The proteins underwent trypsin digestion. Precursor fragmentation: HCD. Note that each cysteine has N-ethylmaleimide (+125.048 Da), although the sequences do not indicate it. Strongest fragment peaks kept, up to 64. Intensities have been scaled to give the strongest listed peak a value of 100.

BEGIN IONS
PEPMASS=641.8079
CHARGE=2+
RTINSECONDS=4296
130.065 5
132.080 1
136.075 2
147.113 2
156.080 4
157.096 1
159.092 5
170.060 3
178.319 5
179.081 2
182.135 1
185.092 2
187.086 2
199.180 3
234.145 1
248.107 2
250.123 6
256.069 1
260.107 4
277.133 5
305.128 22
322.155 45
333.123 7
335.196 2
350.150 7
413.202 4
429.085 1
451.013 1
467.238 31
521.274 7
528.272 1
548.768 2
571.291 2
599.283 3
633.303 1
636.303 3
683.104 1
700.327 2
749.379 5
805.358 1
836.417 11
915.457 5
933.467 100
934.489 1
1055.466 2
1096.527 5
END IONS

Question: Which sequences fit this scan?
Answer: WYPSLDWTSK - 0.99

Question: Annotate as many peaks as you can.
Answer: Y immonium = 136.075; y1 = 147.113; PS-CO internal = 157.096; W immonium = 159.092; PS internal = 185.092; y2 = 234.145; a2 = 322.155; y3 = 335.196; b2 = 350.150; PSLD internal = 413.202; y8 2+ = 467.238; y4 = 521.274; y9 2+ = 548.768; PSLDW internal = 599.283; parent-NH3 2+ = 633.303; y5 = 636.303; PSLDWT internal = 700.327; y6 = 749.379; y7 = 836.417; y8-H2O = 915.457; y8 = 933.467; y9 = 1096.527

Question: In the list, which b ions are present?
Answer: b2.

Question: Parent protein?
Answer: Ribonuclease H-like domain-containing protein (AAT19DRAFT_12550, A0A2T0AGK9, Rhodotorula toruloides), residues 189 to 198 (other genes whose proteins hold it: 2).

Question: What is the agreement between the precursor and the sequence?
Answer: Theoretical m/z = 641.8088, thus error = -1.4 ppm.

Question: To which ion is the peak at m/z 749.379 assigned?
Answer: The peak at m/z 749.379 is y6: the last 6 residues (LDWTSK), charge 1+.